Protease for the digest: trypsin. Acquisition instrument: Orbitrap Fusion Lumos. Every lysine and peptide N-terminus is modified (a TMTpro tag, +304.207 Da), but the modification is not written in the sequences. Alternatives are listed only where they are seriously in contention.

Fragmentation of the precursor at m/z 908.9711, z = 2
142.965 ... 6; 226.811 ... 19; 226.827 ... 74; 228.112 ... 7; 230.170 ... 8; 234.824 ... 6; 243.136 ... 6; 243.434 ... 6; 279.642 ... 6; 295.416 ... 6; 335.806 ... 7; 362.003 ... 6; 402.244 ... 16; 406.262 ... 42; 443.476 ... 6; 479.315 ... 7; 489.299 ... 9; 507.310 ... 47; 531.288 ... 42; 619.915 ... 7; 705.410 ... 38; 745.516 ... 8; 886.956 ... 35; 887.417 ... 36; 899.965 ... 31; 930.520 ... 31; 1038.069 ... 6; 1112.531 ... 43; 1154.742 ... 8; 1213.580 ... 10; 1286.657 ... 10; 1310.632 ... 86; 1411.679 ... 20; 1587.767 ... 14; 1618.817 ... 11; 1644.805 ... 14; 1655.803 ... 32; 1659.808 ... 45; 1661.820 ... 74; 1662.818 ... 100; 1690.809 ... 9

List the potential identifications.
TTPTPQPGSDEINR (secure)

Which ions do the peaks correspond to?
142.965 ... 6 unknown; 226.811 ... 19 unknown; 226.827 ... 74 unknown; 228.112 ... 7 unknown; 230.170 ... 8 unknown; 234.824 ... 6 unknown; 243.136 ... 6 unknown; 243.434 ... 6 unknown; 279.642 ... 6 unknown; 295.416 ... 6 unknown; 335.806 ... 7 unknown; 362.003 ... 6 unknown; 402.244 ... 16 y3; 406.262 ... 42 b1; 443.476 ... 6 unknown; 479.315 ... 7 a2; 489.299 ... 9 b2-H2O; 507.310 ... 47 b2; 531.288 ... 42 y4; 619.915 ... 7 unknown; 705.410 ... 38 b4; 745.516 ... 8 unknown; 886.956 ... 35 unknown; 887.417 ... 36 y8; 899.965 ... 31 precursor-H2O++; 930.520 ... 31 b6; 1038.069 ... 6 unknown; 1112.531 ... 43 y10; 1154.742 ... 8 unknown; 1213.580 ... 10 y11; 1286.657 ... 10 b10; 1310.632 ... 86 y12; 1411.679 ... 20 y13; 1587.767 ... 14 unknown; 1618.817 ... 11 unknown; 1644.805 ... 14 unknown; 1655.803 ... 32 unknown; 1659.808 ... 45 unknown; 1661.820 ... 74 unknown; 1662.818 ... 100 unknown; 1690.809 ... 9 unknown

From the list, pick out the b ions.
b1, b2, b4, b6 and b10.